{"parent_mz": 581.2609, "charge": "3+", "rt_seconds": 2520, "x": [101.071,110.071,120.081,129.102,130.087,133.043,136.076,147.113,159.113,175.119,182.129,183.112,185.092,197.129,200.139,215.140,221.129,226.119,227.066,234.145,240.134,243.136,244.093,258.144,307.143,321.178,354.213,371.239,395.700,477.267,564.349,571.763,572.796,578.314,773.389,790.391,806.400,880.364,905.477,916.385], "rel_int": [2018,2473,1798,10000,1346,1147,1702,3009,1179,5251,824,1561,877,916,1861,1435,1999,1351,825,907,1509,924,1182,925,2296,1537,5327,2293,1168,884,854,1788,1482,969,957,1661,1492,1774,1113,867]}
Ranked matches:
- QDQTFNKGC[Carbamidomethyl]DQIC[Carbamidomethyl]K (confidence 90%)
Modified residues: carbamidomethylation on C9 and carbamidomethylation on C13
Calculated monoisotopic mass: 1740.7560 Da
Explained intensity: 35%
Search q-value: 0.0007
Protein: VWFC domain-containing protein (DPMN_173125, A0A9D4E237)
Position in protein: 1738-1751
Order not fixed by the main ion series: Q1-D2, Q3-K7, G8-I12
Peak identities: 147.113 -> y1, 307.143 -> y2, 880.364 -> y7, 244.093 -> b2, 129.102 -> y1-H2O, 130.087 -> y1-NH3, 227.066 -> b2-NH3, 101.071 -> a1, 120.081 -> imm(F), 133.043 -> imm(C(cam))

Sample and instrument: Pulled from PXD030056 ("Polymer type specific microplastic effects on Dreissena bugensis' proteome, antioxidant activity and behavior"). Organism(s): Dreissena rostriformis bugensis. Experimental condition: material: digestive gland. The protease used was trypsin. Data acquired on Q Exactive HF-X.